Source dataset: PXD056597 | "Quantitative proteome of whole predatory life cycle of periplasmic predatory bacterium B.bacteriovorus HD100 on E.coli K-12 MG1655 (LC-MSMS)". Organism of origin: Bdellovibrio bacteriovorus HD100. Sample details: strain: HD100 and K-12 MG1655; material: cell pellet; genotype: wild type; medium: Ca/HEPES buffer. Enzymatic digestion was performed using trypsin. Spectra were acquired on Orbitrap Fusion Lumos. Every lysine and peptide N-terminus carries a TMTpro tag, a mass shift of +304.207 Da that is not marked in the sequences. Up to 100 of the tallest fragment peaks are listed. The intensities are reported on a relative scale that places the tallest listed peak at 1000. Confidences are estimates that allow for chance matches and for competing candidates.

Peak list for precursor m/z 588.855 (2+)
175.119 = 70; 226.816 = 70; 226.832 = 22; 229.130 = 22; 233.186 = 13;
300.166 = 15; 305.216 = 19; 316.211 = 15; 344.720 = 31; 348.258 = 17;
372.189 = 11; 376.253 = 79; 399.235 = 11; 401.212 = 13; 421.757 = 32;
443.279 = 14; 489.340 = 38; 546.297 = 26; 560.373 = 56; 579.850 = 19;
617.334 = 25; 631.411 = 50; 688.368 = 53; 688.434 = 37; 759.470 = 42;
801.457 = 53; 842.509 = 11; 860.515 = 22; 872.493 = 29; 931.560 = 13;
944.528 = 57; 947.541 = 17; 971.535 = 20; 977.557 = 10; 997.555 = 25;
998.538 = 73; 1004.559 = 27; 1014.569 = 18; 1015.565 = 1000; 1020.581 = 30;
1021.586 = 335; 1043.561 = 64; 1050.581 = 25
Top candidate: AIAAGATAAR
Est. probability: 99%
Other possibilities: none in contention
Modified residues: only the fixed ones
Chemical formula: C44[13C]7H90N14[15N]2O15
Explained intensity: 26%
Backbone bonds with an ion: 9 of 9
Protein match: Gliding motility protein (B9G79_07330, A0A1Z3N7G1)
Position in protein: 92-101
Residues the ladder does not order: none
Fragment annotation:
mz,ion
175.119,y1
229.130,y2-NH3
300.166,y3-NH3
305.216,intact tag
348.258,a1
376.253,b1
401.212,y4-NH3
489.340,b2
546.297,y6
560.373,b3
579.850,parent-H2O++
617.334,y7
631.411,b4
688.368,y8
688.434,b5
759.470,b6
801.457,y9
842.509,b7-H2O
860.515,b7
931.560,b8